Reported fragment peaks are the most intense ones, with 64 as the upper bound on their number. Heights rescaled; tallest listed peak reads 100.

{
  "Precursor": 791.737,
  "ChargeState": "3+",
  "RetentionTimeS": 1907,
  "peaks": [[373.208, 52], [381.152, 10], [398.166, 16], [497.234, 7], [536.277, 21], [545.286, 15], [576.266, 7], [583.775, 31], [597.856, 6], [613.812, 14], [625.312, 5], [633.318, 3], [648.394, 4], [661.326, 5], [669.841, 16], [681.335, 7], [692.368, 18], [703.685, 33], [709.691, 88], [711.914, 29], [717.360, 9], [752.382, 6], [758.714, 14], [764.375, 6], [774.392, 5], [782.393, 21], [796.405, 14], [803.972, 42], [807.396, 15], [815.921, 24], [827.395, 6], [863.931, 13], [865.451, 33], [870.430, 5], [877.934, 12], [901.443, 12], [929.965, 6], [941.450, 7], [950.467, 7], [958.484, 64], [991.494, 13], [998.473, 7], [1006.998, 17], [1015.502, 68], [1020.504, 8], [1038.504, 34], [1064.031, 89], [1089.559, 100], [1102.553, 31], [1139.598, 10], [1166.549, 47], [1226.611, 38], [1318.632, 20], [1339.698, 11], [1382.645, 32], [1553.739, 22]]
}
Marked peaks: y3 373.208, y4 536.277, y6 692.368, y7 807.396, y9 1089.559, y9++ 545.286, y10 1226.611, y10++ 613.812, y11 1339.698, y13++ 815.921, y14++ 865.451, y15++ 929.965, y16++ 958.484, y17++ 1015.502, y18++ 1064.031, y18+++ 709.691, y19+++ 758.714, y17-NH3++ 1006.998, internal PNGE 398.166, internal PNGEV 497.234, internal PK(+57.02)DGVY 717.360
Peptide candidates:
  VFPNGEVQYLHPK(+57.02)DGVYPEK (leaning)

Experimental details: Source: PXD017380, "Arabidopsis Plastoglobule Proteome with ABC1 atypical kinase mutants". The biological material was derived from Arabidopsis thaliana. The sample: strain: Col-0; time: 2.5 weeks growth; medium: soil, 16 hour photoperiod. Proteolysis was carried out with trypsin. Mass spectrometer used: Q Exactive.